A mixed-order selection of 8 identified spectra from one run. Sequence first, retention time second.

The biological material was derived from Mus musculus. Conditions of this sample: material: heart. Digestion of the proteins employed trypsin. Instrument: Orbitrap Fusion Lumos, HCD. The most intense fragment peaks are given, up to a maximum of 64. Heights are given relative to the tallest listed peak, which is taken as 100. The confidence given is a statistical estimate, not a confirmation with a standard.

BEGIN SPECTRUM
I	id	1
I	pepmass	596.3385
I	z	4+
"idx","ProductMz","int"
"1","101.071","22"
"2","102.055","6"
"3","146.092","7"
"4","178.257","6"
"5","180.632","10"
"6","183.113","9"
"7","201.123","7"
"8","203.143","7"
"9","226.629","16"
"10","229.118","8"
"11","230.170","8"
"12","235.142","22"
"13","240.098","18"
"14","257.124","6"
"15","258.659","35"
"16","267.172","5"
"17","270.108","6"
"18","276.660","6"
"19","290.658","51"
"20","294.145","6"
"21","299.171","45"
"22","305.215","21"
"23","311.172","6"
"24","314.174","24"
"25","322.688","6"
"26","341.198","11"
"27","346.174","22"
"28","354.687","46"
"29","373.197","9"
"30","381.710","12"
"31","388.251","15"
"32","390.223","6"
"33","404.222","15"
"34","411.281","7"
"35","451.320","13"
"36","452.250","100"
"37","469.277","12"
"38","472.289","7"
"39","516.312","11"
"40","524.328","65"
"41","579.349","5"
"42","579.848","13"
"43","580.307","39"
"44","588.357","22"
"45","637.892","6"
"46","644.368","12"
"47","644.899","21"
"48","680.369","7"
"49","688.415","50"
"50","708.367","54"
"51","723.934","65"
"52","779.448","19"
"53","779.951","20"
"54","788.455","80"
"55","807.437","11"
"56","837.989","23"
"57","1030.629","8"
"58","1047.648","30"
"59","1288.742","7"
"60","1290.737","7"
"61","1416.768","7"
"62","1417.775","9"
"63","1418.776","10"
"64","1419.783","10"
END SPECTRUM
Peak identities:
m/z 451.32: y1
m/z 203.14: y2^3
m/z 411.28: y4^2
m/z 1047.65: y6
m/z 524.33: y6^2
m/z 588.36: y7^2
m/z 644.90: y8^2
m/z 688.42: y9^2
m/z 723.93: y10^2
m/z 788.46: y11^2
m/z 837.99: y12^2
m/z 644.37: y14^3
m/z 452.25: b1
m/z 580.31: b2
m/z 708.37: b3
m/z 807.44: b4
m/z 1030.63: y6-NH3
m/z 579.35: y7-H2O^2
m/z 579.85: y7-NH3^2
m/z 779.45: y11-H2O^2
m/z 516.31: b2-CH4SO
m/z 680.37: a3
m/z 183.11: int(SL-H2O)
m/z 201.12: int(SL)
m/z 229.12: int(VE)
m/z 257.12: int(QQ)
m/z 101.07: imm Q
m/z 102.06: imm E
m/z 305.22: tag ion
m/z 779.95: y11-H2O^2 iso1
Putative IDs:
- (tmtpro)-M(ox)QQVEASLQPETLRK(tmtpro)	near certain
RT: 47.0 min

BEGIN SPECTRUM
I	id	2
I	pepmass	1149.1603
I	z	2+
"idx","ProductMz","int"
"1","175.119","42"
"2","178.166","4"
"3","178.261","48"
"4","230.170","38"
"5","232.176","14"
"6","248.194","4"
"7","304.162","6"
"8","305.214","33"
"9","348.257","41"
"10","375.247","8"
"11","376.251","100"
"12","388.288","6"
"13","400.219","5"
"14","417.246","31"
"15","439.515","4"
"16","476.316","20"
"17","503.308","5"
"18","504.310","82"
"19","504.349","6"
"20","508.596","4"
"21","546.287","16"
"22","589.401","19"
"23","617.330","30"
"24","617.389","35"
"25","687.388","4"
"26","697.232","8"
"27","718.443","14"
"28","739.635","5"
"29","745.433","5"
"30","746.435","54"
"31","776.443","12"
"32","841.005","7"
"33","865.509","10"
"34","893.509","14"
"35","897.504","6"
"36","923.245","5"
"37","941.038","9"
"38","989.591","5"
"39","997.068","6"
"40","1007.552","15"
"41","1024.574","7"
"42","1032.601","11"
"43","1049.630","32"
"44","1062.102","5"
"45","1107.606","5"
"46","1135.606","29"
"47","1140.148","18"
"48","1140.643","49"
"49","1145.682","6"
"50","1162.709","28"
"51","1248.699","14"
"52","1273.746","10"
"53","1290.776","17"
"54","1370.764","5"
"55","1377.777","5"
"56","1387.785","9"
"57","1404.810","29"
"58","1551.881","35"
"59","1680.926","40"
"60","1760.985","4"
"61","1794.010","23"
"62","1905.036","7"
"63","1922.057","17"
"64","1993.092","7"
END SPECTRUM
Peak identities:
m/z 175.12: y1
m/z 304.16: y2
m/z 417.25: y3
m/z 546.29: y4
m/z 617.33: y5
m/z 1049.63: y6
m/z 1162.71: y7
m/z 1290.78: y8
m/z 1404.81: y9
m/z 1551.88: y10
m/z 776.44: y10^2
m/z 1680.93: y11
m/z 1794.01: y12
m/z 897.50: y12^2
m/z 1922.06: y13
m/z 376.25: b1
m/z 504.31: b2
m/z 617.39: b3
m/z 746.44: b4
m/z 893.51: b5
m/z 1007.55: b6
m/z 1135.61: b7
m/z 1248.70: b8
m/z 841.01: b9^2
m/z 941.04: b11^2
m/z 1062.10: b13^2
m/z 400.22: y3-NH3
m/z 1032.60: y6-NH3
m/z 1145.68: y7-NH3
m/z 1273.75: y8-NH3
m/z 1387.79: y9-NH3
m/z 1905.04: y13-NH3
m/z 348.26: a1
m/z 476.32: a2
m/z 589.40: a3
m/z 718.44: a4
m/z 865.51: a5
m/z 1107.61: a7
m/z 1140.15: prec-H2O^2
m/z 1140.64: prec-NH3^2
m/z 504.35: int(K(tmtpro)A)
m/z 305.21: tag ion
Putative IDs:
- (tmtpro)-AQLEFNQIK(tmtpro)AEIER	near certain
RT: 79.0 min

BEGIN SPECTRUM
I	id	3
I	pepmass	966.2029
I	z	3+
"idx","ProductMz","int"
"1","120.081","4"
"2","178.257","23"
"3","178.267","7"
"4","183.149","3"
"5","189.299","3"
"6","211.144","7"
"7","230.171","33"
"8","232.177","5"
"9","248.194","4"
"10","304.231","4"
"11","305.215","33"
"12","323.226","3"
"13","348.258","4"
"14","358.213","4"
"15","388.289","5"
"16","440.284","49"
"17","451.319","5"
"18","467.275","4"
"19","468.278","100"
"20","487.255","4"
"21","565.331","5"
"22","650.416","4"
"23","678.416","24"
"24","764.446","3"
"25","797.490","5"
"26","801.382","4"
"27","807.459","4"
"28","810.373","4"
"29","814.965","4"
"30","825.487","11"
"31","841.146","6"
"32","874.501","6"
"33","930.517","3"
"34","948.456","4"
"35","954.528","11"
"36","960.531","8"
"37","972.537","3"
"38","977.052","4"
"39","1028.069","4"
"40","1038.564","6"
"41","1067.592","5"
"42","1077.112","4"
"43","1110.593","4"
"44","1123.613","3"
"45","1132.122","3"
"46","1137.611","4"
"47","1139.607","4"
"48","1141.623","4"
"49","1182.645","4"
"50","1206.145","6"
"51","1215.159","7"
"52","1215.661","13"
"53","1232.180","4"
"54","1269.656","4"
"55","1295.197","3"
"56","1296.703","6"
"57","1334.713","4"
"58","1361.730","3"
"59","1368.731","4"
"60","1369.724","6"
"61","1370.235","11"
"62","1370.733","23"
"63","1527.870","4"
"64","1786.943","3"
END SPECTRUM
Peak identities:
m/z 1038.56: y6
m/z 764.45: y8^2
m/z 814.97: y9^2
m/z 1215.16: y16^2
m/z 468.28: b1
m/z 565.33: b2
m/z 678.42: b3
m/z 825.49: b4
m/z 954.53: b5
m/z 1139.61: b7
m/z 1206.15: y16-H2O^2
m/z 440.28: a1
m/z 650.42: a3
m/z 797.49: a4
m/z 960.53: prec-NH3^3
m/z 183.15: int(PL-CO)
m/z 211.14: int(PL)
m/z 358.21: int(PLF)
m/z 487.26: int(PLFE)
m/z 120.08: imm F
m/z 305.22: tag ion
m/z 1215.66: y16^2 iso1
Putative IDs:
- (tmtpro)-YPLFEGQETGK(tmtpro)K(tmtpro)ETVEE	near certain
RT: 60.4 min

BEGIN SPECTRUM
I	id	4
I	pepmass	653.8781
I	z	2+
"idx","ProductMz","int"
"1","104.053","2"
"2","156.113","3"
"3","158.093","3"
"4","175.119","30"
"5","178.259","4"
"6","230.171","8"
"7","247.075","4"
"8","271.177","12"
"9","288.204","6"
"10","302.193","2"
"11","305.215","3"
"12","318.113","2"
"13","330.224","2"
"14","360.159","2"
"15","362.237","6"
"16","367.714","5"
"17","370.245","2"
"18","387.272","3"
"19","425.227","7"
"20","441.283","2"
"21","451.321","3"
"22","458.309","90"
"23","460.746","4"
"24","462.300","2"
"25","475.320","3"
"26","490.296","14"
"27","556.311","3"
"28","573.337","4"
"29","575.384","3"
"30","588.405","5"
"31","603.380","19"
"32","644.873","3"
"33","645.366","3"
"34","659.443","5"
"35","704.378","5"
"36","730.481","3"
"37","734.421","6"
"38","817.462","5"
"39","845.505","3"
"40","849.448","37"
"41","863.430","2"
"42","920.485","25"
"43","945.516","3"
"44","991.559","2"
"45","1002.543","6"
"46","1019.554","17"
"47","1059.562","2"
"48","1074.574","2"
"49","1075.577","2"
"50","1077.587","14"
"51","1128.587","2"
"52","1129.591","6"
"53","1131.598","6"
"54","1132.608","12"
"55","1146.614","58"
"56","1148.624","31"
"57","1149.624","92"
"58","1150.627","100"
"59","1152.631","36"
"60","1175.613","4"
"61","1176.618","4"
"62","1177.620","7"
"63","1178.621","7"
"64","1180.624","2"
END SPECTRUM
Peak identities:
m/z 175.12: y1
m/z 288.20: y2
m/z 387.27: y3
m/z 458.31: y4
m/z 573.34: y5
m/z 704.38: y6
m/z 817.46: y7
m/z 945.52: y8
m/z 362.24: b1
m/z 490.30: b2
m/z 603.38: b3
m/z 734.42: b4
m/z 849.45: b5
m/z 920.49: b6
m/z 1019.55: b7
m/z 158.09: y1-NH3
m/z 271.18: y2-NH3
m/z 370.25: y3-NH3
m/z 441.28: y4-NH3
m/z 556.31: y5-NH3
m/z 462.30: a2
m/z 575.38: a3
m/z 991.56: a7
m/z 644.87: prec-H2O^2
m/z 645.37: prec-NH3^2
m/z 247.08: int(MD)
m/z 318.11: int(MDA)
m/z 360.16: int(IMD)
m/z 104.05: imm M
m/z 305.22: tag ion
Putative IDs:
- (tmtpro)-GQIMDAVIR	near certain
RT: 57.1 min

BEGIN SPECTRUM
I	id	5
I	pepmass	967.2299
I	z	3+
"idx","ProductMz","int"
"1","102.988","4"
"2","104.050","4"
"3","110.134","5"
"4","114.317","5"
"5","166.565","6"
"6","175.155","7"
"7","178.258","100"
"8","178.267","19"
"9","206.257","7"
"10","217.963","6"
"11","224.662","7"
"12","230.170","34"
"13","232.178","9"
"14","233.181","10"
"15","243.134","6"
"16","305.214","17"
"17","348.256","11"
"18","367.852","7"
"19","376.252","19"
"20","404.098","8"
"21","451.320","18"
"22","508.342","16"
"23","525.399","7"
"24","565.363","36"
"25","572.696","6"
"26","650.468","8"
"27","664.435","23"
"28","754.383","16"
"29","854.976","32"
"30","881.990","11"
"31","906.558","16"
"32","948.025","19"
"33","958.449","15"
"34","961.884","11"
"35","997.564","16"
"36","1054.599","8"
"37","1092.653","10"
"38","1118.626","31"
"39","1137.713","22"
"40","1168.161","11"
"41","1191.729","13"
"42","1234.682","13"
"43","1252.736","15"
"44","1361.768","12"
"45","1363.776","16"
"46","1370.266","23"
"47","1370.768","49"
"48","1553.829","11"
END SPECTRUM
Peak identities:
m/z 451.32: y1
m/z 508.34: y2
m/z 565.36: y3
m/z 664.44: y4
m/z 906.56: y6
m/z 1092.65: y8
m/z 1191.73: y9
m/z 881.99: y14^2
m/z 376.25: b1
m/z 1137.71: b5
m/z 1252.74: b6
m/z 854.98: b10^2
m/z 948.03: b12^2
m/z 997.56: b13^2
m/z 1118.63: b15^2
m/z 1168.16: b16^2
m/z 348.26: a1
m/z 243.13: int(LE)
m/z 305.21: tag ion
Putative IDs:
- (tmtpro)-ATLK(tmtpro)DDRGQDVSVLEVGGK(tmtpro)	near certain
RT: 53.5 min

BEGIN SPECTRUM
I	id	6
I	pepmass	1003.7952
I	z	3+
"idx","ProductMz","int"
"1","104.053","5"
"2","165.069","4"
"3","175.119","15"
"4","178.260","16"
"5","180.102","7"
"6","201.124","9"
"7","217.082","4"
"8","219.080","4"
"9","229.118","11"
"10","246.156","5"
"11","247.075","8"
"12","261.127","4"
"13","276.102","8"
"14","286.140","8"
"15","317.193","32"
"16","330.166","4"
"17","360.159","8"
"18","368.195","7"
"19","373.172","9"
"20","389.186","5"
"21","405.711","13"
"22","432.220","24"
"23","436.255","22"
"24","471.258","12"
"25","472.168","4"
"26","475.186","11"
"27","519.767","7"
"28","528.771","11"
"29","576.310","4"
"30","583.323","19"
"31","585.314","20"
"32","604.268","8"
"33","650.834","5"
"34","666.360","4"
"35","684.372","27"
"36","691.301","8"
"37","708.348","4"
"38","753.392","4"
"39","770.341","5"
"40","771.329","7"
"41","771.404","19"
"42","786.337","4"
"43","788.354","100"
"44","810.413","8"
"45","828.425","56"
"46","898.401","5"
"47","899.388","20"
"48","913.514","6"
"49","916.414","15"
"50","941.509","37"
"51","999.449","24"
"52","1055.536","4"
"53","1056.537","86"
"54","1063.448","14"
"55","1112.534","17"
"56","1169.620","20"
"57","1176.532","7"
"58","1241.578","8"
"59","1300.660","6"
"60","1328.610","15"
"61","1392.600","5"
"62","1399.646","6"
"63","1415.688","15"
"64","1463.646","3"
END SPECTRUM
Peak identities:
m/z 175.12: y1
m/z 246.16: y2
m/z 317.19: y3
m/z 432.22: y4
m/z 604.27: y6
m/z 691.30: y7
m/z 788.35: y8
m/z 916.41: y9
m/z 1063.45: y10
m/z 1176.53: y11
m/z 1392.60: y13
m/z 1463.65: y14
m/z 436.26: b1
m/z 583.32: b2
m/z 684.37: b3
m/z 771.40: b4
m/z 828.43: b5
m/z 941.51: b6
m/z 1056.54: b7
m/z 1169.62: b8
m/z 1300.66: b9
m/z 1415.69: b10
m/z 770.34: y8-H2O
m/z 771.33: y8-NH3
m/z 898.40: y9-H2O
m/z 899.39: y9-NH3
m/z 999.45: y10-CH4SO
m/z 1112.53: y11-CH4SO
m/z 1241.58: y12-CH4SO
m/z 1328.61: y13-CH4SO
m/z 1399.65: y14-CH4SO
m/z 666.36: b3-H2O
m/z 753.39: b4-H2O
m/z 810.41: b5-H2O
m/z 913.51: a6
m/z 201.12: int(ID-CO)
m/z 217.08: int(SE)
m/z 219.08: int(MD-CO)
m/z 229.12: int(ID)
m/z 247.08: int(MD)
m/z 261.13: int(LM(ox))
m/z 276.10: int(M(ox)Q)
m/z 286.14: int(GID)
m/z 330.17: int(SEL)
m/z 360.16: int(DLM)
m/z 373.17: int(SGID)
m/z 389.19: int(LM(ox)Q)
m/z 472.17: int(PSGDD)
m/z 475.19: int(DLMD)
m/z 104.05: imm M
Putative IDs:
- (tmtpro)-MFTSGIDLMDMASELM(ox)QPSGDDAAR	near certain
RT: 113.1 min

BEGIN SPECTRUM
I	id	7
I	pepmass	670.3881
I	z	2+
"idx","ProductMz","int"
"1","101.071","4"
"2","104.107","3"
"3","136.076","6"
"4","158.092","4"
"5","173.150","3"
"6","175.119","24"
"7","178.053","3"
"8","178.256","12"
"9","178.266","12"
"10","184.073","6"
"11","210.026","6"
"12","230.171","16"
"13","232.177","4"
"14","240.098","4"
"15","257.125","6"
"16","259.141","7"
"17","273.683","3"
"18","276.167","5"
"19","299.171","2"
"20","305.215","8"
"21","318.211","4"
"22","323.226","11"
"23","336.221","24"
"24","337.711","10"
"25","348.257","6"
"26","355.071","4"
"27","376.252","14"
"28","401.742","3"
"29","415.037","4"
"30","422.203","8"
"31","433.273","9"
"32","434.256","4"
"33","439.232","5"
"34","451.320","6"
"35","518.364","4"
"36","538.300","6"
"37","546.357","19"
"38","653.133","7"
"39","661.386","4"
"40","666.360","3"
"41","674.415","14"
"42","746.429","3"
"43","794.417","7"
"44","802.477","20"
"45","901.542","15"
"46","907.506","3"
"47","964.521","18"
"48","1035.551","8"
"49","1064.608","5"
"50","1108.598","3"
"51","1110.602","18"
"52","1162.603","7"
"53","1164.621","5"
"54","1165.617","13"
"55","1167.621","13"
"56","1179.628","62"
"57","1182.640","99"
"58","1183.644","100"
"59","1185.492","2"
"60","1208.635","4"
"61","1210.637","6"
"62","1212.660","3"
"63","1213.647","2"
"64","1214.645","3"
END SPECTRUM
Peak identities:
m/z 175.12: y1
m/z 276.17: y2
m/z 439.23: y3
m/z 538.30: y4
m/z 666.36: y5
m/z 794.42: y6
m/z 907.51: y7
m/z 964.52: y8
m/z 376.25: b1
m/z 433.27: b2
m/z 546.36: b3
m/z 674.42: b4
m/z 802.48: b5
m/z 901.54: b6
m/z 1064.61: b7
m/z 158.09: y1-NH3
m/z 259.14: y2-NH3
m/z 422.20: y3-NH3
m/z 348.26: a1
m/z 518.36: a3
m/z 661.39: prec-H2O^2
m/z 299.17: int(GIQ)
m/z 101.07: imm Q
m/z 136.08: imm Y
m/z 305.22: tag ion
Putative IDs:
- (tmtpro)-AGIQQVYTR	near certain
RT: 31.8 min

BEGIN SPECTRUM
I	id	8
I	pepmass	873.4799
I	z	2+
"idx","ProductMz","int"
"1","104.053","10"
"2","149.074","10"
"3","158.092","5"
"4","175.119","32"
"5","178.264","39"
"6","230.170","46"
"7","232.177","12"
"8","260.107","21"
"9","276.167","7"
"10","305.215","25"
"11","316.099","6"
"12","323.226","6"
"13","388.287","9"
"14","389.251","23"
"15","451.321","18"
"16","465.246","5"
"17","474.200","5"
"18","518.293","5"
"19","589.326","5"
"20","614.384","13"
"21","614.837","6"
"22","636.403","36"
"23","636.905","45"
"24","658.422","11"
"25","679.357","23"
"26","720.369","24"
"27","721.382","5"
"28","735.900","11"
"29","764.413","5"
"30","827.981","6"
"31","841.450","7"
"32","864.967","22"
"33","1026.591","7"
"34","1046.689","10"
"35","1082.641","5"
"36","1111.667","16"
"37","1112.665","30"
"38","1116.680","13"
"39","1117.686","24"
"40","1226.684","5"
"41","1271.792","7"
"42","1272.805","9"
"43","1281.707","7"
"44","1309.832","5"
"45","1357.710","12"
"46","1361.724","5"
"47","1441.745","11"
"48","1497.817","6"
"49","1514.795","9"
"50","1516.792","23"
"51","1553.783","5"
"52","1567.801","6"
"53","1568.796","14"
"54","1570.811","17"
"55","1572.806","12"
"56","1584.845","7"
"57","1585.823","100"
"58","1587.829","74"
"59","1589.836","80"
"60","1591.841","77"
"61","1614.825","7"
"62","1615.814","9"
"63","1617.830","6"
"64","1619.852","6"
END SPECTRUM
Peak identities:
m/z 175.12: y1
m/z 276.17: y2
m/z 389.25: y3
m/z 518.29: y4
m/z 589.33: y5
m/z 720.37: y6
m/z 1281.71: y8
m/z 465.25: b1
m/z 1026.59: b3
m/z 614.84: b5^2
m/z 1357.71: b6
m/z 679.36: b6^2
m/z 735.90: b7^2
m/z 158.09: y1-NH3
m/z 864.97: prec-NH3^2
m/z 104.05: imm M
m/z 305.22: tag ion
Putative IDs:
- (tmtpro)-C(cam)K(tmtpro)EMAELTR	near certain
RT: 35.5 min